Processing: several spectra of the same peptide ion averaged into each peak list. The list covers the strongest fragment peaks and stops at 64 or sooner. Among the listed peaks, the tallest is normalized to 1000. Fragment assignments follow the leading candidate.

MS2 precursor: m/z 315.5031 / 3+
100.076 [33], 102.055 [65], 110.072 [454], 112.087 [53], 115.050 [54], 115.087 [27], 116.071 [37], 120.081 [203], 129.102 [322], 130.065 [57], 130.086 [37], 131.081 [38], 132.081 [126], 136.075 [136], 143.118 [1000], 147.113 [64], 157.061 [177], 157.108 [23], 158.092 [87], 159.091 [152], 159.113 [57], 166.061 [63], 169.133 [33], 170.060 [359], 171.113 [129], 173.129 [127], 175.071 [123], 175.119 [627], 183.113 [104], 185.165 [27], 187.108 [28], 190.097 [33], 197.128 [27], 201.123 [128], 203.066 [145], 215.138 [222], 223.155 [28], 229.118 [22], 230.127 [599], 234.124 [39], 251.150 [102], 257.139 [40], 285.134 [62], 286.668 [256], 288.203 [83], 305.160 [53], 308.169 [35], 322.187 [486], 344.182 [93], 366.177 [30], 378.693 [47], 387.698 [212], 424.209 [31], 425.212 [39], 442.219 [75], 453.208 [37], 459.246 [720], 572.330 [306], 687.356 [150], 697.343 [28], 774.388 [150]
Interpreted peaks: {"175.119": "y1 +R", "322.187": "y2 +F", "459.246": "y3 +H", "230.127": "y3 2+", "572.330": "y4 +I", "286.668": "y4 2+", "687.356": "y5 +D", "344.182": "y5 2+", "774.388": "y6 +S", "387.698": "y6 2+", "171.113": "b2 +AV", "157.108": "y1-H2O", "158.092": "y1-NH3", "305.160": "y2-NH3", "442.219": "y3-NH3", "378.693": "y6-H2O 2+", "143.118": "a2", "159.113": "int. VS-CO", "175.071": "int. SD-CO", "187.108": "int. VS", "201.123": "int. DI-CO", "203.066": "int. SD", "223.155": "int. IH-CO", "229.118": "int. DI", "251.150": "int. IH", "257.139": "int. HF-CO", "285.134": "int. HF", "366.177": "int. DIH", "453.208": "int. SDIH", "110.072": "Imm-H", "112.087": "Imm-R-NH3", "120.081": "Imm-F"}
Shortlist:
1. AVSDIHFR (confidence 99%)
Formula: C42H65N13O12 | Theoretical neutral mass: 943.4876 Da | Explained intensity: 72% | Bond coverage: 6 of 7 | From protein: Galactose-1-phosphate uridylyltransferase (galT, P09148) | Position in protein: 337-344 | Taxon: Escherichia coli | Order taken from the database: A1-V2

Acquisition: Sample organism: Escherichia coli. Fragmentation technique: HCD.